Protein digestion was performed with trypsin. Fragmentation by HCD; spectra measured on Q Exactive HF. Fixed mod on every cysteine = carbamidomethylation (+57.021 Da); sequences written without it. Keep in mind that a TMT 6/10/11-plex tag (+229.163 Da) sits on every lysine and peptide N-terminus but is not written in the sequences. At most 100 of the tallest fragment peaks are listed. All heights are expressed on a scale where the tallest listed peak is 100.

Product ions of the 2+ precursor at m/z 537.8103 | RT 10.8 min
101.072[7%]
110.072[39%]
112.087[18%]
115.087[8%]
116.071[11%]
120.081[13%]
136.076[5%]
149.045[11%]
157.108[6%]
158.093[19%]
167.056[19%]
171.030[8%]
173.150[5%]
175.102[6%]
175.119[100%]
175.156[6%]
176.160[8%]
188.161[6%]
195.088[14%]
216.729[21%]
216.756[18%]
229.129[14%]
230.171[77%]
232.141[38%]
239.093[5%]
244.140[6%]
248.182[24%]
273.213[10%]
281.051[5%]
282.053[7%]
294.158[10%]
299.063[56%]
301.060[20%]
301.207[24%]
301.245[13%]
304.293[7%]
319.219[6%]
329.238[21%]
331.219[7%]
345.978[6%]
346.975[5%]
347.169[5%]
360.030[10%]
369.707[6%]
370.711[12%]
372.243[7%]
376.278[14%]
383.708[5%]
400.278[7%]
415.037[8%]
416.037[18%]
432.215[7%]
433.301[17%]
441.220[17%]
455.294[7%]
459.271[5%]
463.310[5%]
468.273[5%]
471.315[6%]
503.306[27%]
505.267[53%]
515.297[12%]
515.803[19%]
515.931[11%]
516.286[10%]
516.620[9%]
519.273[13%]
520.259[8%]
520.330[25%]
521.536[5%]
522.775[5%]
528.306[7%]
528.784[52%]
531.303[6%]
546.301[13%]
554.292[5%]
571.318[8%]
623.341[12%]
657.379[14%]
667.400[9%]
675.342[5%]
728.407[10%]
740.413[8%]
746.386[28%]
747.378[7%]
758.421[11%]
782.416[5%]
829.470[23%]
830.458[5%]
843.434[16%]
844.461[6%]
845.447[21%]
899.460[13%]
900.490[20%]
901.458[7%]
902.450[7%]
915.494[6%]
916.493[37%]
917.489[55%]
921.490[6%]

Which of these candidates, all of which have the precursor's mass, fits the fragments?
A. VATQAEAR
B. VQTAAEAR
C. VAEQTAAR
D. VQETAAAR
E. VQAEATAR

Pick C, VAEQTAAR.

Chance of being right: 99%
Assignments: y_1 175.119, whole tag 230.171, y_7 746.386, b_6 829.470, b_1 329.238, b_7 900.490, y_1-NH3 158.093, immonium R-NH3 112.087, b_4 657.379, y_2-NH3 229.129, a_1 301.245, y_5 546.301, b_5 758.421, b_5-H2O 740.413, b_2 400.278, immonium Q 101.072, y_1-H2O 157.108, y_6 675.342